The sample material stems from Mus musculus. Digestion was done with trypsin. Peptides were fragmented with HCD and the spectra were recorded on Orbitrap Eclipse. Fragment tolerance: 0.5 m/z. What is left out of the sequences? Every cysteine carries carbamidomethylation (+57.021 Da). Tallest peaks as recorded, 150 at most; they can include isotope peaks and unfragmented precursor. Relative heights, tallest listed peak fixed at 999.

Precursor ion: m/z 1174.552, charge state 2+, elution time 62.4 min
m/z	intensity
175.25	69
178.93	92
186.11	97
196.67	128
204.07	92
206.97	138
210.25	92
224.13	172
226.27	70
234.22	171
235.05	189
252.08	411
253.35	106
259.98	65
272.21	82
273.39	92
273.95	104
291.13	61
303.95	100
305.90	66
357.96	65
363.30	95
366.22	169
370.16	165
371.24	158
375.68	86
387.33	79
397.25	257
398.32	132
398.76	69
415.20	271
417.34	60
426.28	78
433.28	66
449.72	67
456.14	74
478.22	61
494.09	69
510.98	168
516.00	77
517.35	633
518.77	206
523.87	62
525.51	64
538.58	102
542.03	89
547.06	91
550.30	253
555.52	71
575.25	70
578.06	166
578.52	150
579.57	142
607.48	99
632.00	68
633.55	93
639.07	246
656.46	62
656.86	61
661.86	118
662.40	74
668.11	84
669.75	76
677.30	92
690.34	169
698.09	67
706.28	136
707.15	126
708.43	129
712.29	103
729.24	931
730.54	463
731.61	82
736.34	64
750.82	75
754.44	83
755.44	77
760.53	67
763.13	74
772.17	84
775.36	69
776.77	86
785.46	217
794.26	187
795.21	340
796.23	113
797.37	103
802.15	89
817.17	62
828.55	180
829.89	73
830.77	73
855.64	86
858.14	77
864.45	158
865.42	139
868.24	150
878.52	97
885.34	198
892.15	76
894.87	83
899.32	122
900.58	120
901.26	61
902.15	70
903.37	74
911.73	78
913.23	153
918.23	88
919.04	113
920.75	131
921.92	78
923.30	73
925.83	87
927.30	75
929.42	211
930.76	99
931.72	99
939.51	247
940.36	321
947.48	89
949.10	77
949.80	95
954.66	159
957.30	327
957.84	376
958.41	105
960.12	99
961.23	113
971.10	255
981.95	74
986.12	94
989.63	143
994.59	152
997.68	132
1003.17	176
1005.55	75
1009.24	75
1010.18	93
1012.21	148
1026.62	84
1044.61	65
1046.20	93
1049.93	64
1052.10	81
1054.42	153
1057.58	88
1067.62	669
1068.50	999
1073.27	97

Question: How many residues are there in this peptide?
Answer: Length: 20 residues.

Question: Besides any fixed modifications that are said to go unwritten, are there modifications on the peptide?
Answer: No, none.

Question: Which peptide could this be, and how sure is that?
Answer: {"HNYYESYPLNPAAVPDNVER": "99%"}

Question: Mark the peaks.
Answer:
* 729.24 = y6
* 1067.62 = y10
* 517.35 = y4
* 252.08 = b2
* 957.30 = b7
* 940.36 = b7-NH3
* 415.20 = b3
* 397.25 = b3-H2O
* 550.30 = a4
* 929.42 = a7
* 235.05 = b2-NH3
* 794.26 = b6
* 828.55 = y7
* 224.13 = a2
* 234.22 = b2-H2O
* 690.34 = b5-NH3
* 1054.42 = b8
* 899.32 = y8
* 387.33 = a3
* 175.25 = y1

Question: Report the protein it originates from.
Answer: Bifunctional arginine demethylase and lysyl-hydroxylase JMJD6 (Jmjd6, Q9ERI5), residues 29 to 48.

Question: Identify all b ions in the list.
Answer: b2, b3, b6, b7 and b8.

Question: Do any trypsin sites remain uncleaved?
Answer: No missed sites.

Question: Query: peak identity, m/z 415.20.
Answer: You are looking at b3 at m/z 415.20, which corresponds to the first 3 residues (HNY), charge 1+.